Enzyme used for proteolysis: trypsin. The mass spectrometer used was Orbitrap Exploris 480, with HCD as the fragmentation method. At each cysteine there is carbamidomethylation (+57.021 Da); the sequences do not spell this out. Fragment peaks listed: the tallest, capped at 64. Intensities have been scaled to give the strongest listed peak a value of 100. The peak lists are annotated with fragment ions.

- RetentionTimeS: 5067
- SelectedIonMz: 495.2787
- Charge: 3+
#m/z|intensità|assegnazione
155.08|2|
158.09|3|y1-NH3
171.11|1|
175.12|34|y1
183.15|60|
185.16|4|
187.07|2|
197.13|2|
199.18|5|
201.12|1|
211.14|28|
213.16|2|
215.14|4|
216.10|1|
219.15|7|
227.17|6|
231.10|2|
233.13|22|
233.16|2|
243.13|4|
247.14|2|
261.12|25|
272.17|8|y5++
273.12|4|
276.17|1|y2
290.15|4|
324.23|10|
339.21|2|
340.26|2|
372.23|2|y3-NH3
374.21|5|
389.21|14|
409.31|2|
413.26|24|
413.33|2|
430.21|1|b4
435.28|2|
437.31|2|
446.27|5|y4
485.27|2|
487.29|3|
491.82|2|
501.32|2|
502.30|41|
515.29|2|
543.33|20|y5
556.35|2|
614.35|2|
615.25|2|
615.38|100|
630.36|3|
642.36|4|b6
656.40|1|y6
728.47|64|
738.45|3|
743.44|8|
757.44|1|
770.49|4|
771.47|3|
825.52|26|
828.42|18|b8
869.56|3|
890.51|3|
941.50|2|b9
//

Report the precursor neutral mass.
M = (m/z − 1.00728) × 3 = 1482.814 Da.

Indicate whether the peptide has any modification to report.
No, none.

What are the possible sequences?
* SRDALVADLPGLTR | 0.99
Likely co-fragmented peptide: YPILLVDR [z=2] - b2 261.12, y2 290.15, b3 374.21, y3 389.21, b4 487.29, y4 502.30, y5 615.38, y6 728.47, y7 825.52